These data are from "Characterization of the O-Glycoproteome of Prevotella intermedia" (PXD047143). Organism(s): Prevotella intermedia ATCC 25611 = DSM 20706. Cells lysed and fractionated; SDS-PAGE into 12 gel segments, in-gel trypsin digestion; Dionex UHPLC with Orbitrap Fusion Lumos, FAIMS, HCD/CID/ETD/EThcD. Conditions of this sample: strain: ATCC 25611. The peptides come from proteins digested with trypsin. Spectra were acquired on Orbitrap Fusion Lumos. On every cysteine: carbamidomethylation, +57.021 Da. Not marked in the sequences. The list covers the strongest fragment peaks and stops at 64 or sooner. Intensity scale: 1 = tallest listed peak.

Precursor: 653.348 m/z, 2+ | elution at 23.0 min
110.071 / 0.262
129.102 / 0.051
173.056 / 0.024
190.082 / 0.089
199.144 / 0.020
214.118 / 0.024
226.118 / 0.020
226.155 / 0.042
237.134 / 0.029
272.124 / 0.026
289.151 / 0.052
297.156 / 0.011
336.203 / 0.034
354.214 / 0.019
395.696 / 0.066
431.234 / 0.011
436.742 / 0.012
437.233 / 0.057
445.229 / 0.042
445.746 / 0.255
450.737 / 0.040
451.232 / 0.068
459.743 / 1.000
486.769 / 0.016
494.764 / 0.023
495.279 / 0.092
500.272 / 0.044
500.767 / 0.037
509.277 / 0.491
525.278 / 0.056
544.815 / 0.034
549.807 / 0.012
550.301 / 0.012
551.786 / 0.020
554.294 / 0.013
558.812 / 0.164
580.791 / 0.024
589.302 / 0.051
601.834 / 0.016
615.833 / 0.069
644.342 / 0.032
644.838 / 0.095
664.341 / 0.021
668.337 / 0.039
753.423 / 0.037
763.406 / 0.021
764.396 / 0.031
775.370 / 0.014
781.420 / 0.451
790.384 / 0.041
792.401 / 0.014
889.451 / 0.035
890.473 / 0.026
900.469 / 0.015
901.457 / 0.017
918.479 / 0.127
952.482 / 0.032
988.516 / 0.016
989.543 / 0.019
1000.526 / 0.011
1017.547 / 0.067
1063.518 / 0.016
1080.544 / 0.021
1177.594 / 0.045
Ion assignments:
190.082: y2+
289.151: y3+
525.278: y5+
952.482: y9+
1080.544: y10+
1177.594: y11+
589.302: y11++
226.155: b2+
354.214: b3+
554.294: b5+
668.337: b6+
781.420: b7+
918.479: b8+
459.743: b8++
1017.547: b9+
509.277: b9++
558.812: b10++
615.833: b11++
173.056: y2-NH3+
272.124: y3-NH3+
1063.518: y10-NH3+
580.791: y11-NH3++
336.203: b3-H2O+
763.406: b7-H2O+
764.396: b7-NH3+
900.469: b8-H2O+
901.457: b8-NH3+
450.737: b8-H2O++
451.232: b8-NH3++
1000.526: b9-NH3+
500.272: b9-H2O++
500.767: b9-NH3++
549.807: b10-H2O++
550.301: b10-NH3++
753.423: a7+
644.342: p-H2O++
644.838: p-NH3++
199.144: internal-VV
214.118: internal-VN
226.118: internal-PQ
237.134: internal-HV
297.156: internal-PQA
110.071: imm. H
Possible sequences:
#1 KPQAENIHVVNG, near certain
Formula: C56H92N18O18
Theoretical neutral mass: 1304.6837 Da
Explained intensity: 81%
Bond coverage: 10 of 11